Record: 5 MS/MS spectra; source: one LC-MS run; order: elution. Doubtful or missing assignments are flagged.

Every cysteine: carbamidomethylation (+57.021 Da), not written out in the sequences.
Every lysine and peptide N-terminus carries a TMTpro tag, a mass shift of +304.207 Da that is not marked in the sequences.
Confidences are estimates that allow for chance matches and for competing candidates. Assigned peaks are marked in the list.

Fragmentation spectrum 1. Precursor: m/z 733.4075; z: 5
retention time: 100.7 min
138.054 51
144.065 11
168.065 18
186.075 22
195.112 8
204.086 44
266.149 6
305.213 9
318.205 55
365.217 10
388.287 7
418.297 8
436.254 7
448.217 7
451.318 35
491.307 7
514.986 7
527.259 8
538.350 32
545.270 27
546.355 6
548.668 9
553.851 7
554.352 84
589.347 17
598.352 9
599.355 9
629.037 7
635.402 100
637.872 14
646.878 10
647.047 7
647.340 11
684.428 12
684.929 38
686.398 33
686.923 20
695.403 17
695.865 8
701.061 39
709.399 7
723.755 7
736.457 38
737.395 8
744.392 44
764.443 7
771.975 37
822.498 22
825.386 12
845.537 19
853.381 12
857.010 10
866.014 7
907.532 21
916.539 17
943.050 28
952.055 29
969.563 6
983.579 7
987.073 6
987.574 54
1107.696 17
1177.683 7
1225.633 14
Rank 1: no peptide assigned

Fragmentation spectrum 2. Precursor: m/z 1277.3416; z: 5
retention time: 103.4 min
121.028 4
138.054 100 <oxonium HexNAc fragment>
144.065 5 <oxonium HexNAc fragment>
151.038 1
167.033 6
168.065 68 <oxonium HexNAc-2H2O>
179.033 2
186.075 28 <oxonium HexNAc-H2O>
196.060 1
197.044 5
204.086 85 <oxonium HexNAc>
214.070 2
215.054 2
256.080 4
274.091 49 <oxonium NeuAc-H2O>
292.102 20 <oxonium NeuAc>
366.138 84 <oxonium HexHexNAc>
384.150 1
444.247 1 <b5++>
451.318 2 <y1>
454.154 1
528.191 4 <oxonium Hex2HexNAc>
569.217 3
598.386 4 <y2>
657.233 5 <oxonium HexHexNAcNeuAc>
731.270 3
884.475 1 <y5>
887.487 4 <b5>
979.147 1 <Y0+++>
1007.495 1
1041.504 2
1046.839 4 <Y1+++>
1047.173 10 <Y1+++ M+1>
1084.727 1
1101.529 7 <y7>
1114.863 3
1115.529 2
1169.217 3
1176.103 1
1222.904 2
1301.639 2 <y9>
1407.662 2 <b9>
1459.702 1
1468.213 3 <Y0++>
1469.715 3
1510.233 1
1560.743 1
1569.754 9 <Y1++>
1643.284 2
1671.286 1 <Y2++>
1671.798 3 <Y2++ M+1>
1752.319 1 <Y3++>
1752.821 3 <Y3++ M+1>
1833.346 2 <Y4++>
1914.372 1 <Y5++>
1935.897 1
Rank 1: DRVPDSCCINITVGCGNDFK, glycosylated (about 3447 Da of glycan, composition uncertain)
Chance of being right: 90%

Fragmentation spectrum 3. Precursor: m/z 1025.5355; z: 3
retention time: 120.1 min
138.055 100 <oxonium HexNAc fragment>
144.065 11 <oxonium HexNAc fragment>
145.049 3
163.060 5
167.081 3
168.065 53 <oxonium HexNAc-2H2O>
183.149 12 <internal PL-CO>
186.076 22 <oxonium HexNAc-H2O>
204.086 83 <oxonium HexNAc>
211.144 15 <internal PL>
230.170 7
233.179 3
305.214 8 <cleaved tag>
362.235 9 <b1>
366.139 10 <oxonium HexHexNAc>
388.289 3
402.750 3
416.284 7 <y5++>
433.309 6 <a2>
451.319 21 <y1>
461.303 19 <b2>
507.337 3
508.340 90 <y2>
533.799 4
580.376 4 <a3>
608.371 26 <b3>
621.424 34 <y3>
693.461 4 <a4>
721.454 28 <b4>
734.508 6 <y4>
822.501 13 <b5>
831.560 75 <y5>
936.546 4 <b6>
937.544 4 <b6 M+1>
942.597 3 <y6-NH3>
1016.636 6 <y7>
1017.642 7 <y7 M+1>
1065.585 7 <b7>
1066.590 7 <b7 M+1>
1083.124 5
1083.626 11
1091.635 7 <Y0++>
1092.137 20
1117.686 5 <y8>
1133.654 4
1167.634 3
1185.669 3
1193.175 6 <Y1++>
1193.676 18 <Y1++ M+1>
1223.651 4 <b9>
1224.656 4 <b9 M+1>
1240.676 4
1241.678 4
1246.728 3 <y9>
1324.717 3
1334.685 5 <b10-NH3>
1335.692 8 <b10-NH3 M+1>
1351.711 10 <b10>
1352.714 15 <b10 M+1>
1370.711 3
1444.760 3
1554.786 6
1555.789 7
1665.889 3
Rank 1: GVFITN[Glycan:HexNAc2Hex3]ETGQPLIGK
Chance of being right: 90%
Modified residues: an N-glycan of composition HexNAc2Hex3 on N6
Mass error: +0.7 ppm

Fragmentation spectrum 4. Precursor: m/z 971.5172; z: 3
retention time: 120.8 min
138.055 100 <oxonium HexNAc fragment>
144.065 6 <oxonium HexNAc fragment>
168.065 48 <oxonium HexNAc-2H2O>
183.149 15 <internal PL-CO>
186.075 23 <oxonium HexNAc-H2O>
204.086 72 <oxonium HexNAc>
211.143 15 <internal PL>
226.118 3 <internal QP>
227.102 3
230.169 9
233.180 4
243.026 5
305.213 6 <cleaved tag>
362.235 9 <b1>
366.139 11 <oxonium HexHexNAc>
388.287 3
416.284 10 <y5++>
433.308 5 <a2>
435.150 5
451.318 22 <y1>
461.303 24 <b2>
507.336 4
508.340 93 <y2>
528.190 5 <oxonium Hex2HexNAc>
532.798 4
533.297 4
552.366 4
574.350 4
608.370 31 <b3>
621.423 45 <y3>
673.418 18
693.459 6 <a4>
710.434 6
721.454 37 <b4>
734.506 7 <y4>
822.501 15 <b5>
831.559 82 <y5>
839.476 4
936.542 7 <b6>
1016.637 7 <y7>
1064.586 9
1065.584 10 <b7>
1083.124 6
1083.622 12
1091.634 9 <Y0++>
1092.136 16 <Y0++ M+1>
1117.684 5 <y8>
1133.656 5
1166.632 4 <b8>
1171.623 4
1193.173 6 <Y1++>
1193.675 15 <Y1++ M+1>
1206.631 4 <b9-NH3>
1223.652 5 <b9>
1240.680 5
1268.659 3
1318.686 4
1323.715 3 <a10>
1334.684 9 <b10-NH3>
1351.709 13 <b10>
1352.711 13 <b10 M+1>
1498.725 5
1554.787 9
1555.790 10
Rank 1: GVFITN[Glycan:HexNAc2Hex2]ETGQPLIGK
Chance of being right: 90%
Modified residues: an N-glycan of composition HexNAc2Hex2 on N6
Mass error: -0.0 ppm

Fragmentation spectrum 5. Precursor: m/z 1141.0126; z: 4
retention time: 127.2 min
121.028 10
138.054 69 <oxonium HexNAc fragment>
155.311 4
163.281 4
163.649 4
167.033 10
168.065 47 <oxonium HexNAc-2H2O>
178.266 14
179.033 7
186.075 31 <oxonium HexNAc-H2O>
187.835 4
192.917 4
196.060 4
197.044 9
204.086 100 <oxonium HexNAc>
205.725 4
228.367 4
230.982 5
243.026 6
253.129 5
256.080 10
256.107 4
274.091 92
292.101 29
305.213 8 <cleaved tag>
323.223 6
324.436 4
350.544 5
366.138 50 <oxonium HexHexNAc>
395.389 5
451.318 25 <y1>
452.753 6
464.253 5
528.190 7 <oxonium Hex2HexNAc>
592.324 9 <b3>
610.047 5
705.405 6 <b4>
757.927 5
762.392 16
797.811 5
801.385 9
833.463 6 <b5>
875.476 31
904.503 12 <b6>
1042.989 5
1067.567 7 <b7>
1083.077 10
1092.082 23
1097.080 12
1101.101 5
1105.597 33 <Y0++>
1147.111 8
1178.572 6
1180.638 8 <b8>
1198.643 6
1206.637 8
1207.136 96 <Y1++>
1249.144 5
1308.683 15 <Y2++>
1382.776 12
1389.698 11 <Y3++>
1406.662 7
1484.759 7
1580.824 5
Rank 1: DATIQAYLSSGNFSK, glycosylated (about 2351 Da of glycan, composition uncertain)
Chance of being right: 90%

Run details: Sample conditions: fraction: 1. The enzyme used for digestion was trypsin. The technique used to fragment the peptides was HCD.